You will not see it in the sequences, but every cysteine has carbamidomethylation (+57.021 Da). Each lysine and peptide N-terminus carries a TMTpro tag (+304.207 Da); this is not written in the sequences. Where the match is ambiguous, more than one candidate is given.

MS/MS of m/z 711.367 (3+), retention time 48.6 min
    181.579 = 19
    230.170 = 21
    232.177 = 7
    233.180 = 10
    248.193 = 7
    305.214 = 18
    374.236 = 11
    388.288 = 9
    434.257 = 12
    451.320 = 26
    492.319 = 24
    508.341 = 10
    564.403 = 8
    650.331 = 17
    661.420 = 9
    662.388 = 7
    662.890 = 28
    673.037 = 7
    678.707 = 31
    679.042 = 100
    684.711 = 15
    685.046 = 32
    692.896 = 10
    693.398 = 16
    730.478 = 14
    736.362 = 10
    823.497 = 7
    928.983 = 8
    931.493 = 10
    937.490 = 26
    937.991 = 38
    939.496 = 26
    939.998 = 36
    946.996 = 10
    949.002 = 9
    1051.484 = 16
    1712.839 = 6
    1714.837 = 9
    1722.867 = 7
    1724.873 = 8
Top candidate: ETDGSQEPRPS[Phospho]LK
ID confidence: 99%
Modifications: phosphorylation on S11 | Theoretical neutral mass: 2131.0808 Da | Backbone bonds with an ion: 5 of 12 | Protein: PH and SEC7 domain-containing protein 4 (Psd4, Q8BLR5) | Order taken from the database: T2-D3, G4-E7, P8-S11
Peak labels:
- y1, 451.320
- y2, 564.403
- b1, 434.257
- b3, 650.331
- b7, 1051.484
- y4-H3PO4, 730.478
- y6-H3PO4^2, 492.319
- y10-H3PO4^2, 692.896
- prec-H3PO4^3, 678.707
- cleaved tag, 305.214
- y10-H3PO4^2 iso1, 693.398

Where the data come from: The sample under study is from Mus musculus. Experimental condition: material: bone marrow-derived macrophages. For digestion, trypsin was used. Setup: Orbitrap Eclipse, HCD.